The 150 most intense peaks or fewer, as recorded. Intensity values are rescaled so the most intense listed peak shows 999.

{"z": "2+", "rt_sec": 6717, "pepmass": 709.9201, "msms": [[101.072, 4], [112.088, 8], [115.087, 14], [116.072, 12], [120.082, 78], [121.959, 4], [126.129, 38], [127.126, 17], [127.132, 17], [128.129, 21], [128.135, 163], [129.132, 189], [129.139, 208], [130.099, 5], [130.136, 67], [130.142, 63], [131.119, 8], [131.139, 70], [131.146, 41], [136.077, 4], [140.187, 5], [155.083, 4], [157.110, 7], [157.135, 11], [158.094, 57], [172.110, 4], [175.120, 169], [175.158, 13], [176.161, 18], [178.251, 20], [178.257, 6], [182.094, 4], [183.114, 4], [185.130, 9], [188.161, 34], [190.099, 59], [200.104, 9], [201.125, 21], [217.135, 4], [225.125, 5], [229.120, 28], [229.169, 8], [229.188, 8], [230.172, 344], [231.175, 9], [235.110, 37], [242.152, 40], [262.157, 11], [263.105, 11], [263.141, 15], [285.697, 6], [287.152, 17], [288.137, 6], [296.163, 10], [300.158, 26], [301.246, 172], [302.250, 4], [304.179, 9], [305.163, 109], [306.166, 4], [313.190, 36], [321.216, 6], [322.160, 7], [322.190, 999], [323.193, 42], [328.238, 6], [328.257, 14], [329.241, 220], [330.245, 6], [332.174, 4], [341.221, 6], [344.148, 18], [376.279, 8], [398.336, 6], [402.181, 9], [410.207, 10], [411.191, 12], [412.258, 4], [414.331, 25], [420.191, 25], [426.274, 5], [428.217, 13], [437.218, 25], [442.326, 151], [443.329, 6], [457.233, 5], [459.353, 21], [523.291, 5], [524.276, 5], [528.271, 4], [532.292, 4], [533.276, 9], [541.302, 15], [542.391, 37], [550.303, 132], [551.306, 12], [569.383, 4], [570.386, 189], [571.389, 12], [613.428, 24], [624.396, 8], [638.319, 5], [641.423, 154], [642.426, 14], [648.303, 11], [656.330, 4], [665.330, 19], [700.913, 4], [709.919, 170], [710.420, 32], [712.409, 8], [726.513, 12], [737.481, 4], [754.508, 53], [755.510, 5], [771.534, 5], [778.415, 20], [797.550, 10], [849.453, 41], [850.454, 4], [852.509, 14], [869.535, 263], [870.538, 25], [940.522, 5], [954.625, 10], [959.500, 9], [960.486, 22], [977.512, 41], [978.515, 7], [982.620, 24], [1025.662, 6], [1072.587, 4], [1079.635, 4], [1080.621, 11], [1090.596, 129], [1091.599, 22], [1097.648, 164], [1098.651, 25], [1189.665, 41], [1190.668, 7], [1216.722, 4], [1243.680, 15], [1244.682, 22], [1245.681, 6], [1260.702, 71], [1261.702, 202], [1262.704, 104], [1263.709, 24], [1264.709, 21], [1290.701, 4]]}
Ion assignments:
175.120  y(1)
322.190  y(2)
437.218  y(3)
550.303  y(4)
665.330  y(5)
778.415  y(6)
849.453  y(7)
977.512  y(8)
1090.596  y(9)
329.241  b(1)
442.326  b(2)
570.386  b(3)
641.423  b(4)
754.508  b(5)
869.535  b(6)
982.620  b(7)
1097.648  b(8)
157.110  y(1)-18
158.094  y(1)-17
304.179  y(2)-18
305.163  y(2)-17
420.191  y(3)-17
532.292  y(4)-18
533.276  y(4)-17
648.303  y(5)-17
959.500  y(8)-18
960.486  y(8)-17
1072.587  y(9)-18
624.396  b(4)-17
737.481  b(5)-17
852.509  b(6)-17
1079.635  b(8)-18
1080.621  b(8)-17
301.246  a(1)
414.331  a(2)
542.391  a(3)
613.428  a(4)
726.513  a(5)
954.625  a(7)
700.913  parent-18^2
709.919  parent^2
157.135  int AL-28
172.110  int QA-28
185.130  int AL
200.104  int QA
201.125  int LD-28
229.120  int LD
235.110  int DF-28
242.152  int LQ
263.105  int DF
300.158  int ALD
313.190  int LQA
344.148  int DID
426.274  int LQAL
428.217  int QALD
457.233  int LDID
101.072  imm(Q)
112.088  imm(R-17)
120.082  imm(F)
230.172  tag ion
126.129  reporter
127.126  reporter
127.132  reporter
128.129  reporter
128.135  reporter
129.132  reporter
129.139  reporter
130.136  reporter
130.142  reporter
131.139  reporter
131.146  reporter
231.175  tag ion M+1
302.250  a(1) M+1
306.166  y(2)-17 M+1
323.193  y(2) M+1
330.245  b(1) M+1
443.329  b(2) M+1
551.306  y(4) M+1
571.389  b(3) M+1
642.426  b(4) M+1
710.420  parent^2 M+1
755.510  b(5) M+1
850.454  y(7) M+1
870.538  b(6) M+1
978.515  y(8) M+1
1091.599  y(9) M+1
1098.651  b(8) M+1
Candidate sequences:
1. [+229.1629]-VLQALDIDFR 0.99
Modifications: a TMT 6/10/11-plex tag on the N-terminus | Elemental formula: C62[13C]4H108N15[15N]O18 | Calculated mass: 1417.8132 Da | Error: +8.8 ppm | Explained intensity: 84% | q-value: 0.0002 | Source protein: Uroporphyrinogen-III decarboxylase-like protein (Dhaf_2640, B8FW54) | Protein positions: 64-73 | Organism: Desulfitobacterium hafniense

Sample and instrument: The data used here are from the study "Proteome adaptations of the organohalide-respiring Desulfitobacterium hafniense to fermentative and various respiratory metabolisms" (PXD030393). This sample is of Desulfitobacterium hafniense DCB-2 origin. Conditions of this sample: strain: DCB-2; material: cells; extract: OFF-Gel peptide fraction; fraction: 01. For digestion, trypsin was used. The measurements used Orbitrap Fusion Lumos as the mass spectrometer and HCD for fragmentation.